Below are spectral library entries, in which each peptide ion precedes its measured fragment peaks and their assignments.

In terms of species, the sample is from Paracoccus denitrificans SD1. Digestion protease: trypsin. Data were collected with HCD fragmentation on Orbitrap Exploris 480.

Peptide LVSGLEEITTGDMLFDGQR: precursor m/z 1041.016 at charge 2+
169.37	2	?
171.11	3	int. GL
175.12	15	y1
185.16	22	a2
186.09	4	int. GQ
197.13	3	?
212.10	4	?
213.16	17	b2
214.12	7	?
243.13	5	int. LE
244.17	3	?
258.15	20	int. SGL
259.09	4	int. EE
272.12	4	?
282.08	3	?
300.16	7	int. GLE
329.22	4	a4
339.20	5	b4-H2O
348.07	4	?
357.22	7	b4
359.19	4	?
360.20	57	y3
369.18	6	?
371.23	12	?
372.18	5	int. LEE
385.14	3	?
387.19	16	int. SGLE
413.23	3	?
442.30	14	a5
470.30	12	b5
475.23	15	y4
498.22	11	?
516.23	17	?
542.29	4	?
599.34	5	b6
601.33	3	?
611.31	5	?
622.29	17	y5
629.32	19	?
696.86	4	?
710.38	4	b7-H2O
728.38	14	b7
735.38	11	y6
743.39	4	?
841.45	4	?
866.42	22	y7
867.21	3	?
867.42	7	?
900.40	3	?
934.91	4	?
981.45	13	y8
1038.46	39	y9
1139.51	44	y10
1240.56	100	y11
1298.13	13	?
1353.65	42	y12
1482.68	29	y13
1611.75	25	y14
1612.72	28	?
1868.86	14	y17
Estimated probability: 99%